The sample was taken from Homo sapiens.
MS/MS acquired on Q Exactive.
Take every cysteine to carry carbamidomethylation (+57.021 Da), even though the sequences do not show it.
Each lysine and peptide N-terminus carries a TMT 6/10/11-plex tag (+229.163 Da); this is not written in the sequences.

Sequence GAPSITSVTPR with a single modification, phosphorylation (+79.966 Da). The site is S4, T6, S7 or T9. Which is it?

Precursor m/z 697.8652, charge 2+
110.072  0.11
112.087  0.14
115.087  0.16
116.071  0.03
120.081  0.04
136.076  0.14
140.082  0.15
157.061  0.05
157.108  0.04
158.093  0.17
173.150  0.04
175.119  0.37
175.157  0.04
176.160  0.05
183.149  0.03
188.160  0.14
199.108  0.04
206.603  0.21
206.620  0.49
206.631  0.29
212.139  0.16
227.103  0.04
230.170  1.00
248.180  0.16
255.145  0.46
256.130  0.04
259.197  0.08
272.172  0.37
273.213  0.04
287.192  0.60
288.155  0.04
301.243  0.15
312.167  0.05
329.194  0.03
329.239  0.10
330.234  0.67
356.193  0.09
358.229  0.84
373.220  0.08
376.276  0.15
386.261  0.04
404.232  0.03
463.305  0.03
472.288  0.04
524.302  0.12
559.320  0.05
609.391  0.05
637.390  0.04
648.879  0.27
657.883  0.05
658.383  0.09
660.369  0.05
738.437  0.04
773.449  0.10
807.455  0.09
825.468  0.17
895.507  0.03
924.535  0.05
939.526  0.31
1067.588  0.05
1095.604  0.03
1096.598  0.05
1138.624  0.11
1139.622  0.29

Putting the modification on S4 matches y6 at 660.369 and y7 at 773.449; putting it on T6 does not. It is S4, and not S7, that fits y5 at 559.320, y6 at 660.369 and y7 at 773.449. S4 fits y3 at 373.220, y6 at 660.369 and y7 at 773.449; the alternative, T9, fails to. It is on S4, making the peptide GAPS(+79.97)ITSVTPR.

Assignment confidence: confident
Fragment assignments: 112.087 [Imm-R-NH3]; 157.108 [y1-H2O]; 158.093 [y1-NH3]; 175.119 [y1]; 199.108 [internal TP]; 230.170 [tag ion]; 255.145 [y2-NH3]; 259.197 [a1]; 272.172 [y2]; 287.192 [b1]; 288.155 [internal TSV]; 330.234 [a2]; 356.193 [y3-NH3]; 358.229 [b2]; 373.220 [y3]; 472.288 [y4]; 524.302 [b4-H3PO4]; 559.320 [y5]; 637.390 [b5-H3PO4]; 648.879 [precursor-H3PO4++]; 660.369 [y6]; 738.437 [b6-H3PO4]; 773.449 [y7]; 825.468 [b7-H3PO4]; 924.535 [b8-H3PO4]; 939.526 [y9-H3PO4]